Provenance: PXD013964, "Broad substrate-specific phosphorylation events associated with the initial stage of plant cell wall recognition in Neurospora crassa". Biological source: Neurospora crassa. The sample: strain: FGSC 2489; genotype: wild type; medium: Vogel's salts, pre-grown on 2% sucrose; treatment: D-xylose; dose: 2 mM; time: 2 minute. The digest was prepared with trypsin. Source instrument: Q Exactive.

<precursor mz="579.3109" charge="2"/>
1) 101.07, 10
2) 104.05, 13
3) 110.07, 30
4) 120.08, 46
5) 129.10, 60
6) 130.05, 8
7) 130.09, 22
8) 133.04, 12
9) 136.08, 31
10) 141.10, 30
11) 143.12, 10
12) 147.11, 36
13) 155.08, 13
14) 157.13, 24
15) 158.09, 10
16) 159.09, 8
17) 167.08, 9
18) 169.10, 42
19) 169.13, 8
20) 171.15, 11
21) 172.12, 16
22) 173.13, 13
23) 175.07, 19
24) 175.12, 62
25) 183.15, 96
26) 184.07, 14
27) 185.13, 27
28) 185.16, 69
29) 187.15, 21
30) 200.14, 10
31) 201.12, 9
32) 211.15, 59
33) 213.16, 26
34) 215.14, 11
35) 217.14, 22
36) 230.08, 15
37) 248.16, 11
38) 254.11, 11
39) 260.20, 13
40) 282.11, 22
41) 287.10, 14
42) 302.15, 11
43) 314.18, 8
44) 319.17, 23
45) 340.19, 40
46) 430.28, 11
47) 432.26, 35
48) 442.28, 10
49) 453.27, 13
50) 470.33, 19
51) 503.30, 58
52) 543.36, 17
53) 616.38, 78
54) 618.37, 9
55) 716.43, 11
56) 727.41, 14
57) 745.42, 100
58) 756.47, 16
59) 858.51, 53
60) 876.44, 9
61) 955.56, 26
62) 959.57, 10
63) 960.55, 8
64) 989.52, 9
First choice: DSPLELAIGSR, probability 99%
Mods: none | Formula: C49H84N14O18 | Error: -1.3 ppm | From protein: Dolichyl-phosphate-mannose--protein mannosyltransferase (NCU01648, Q1K4Z4) | Residues: 341-351
Peak annotations:
  158.09 y1-NH3+
  175.07 a2+
  175.12 y1+
  282.11 b3-H2O+
  302.15 y3-NH3+
  319.17 y3+
  340.19 internal PLE
  432.26 y4+
  453.27 internal PLEL
  503.30 y5+
  616.38 y6+
  727.41 y7-H2O+
  745.42 y7+
  858.51 y8+
  955.56 y9+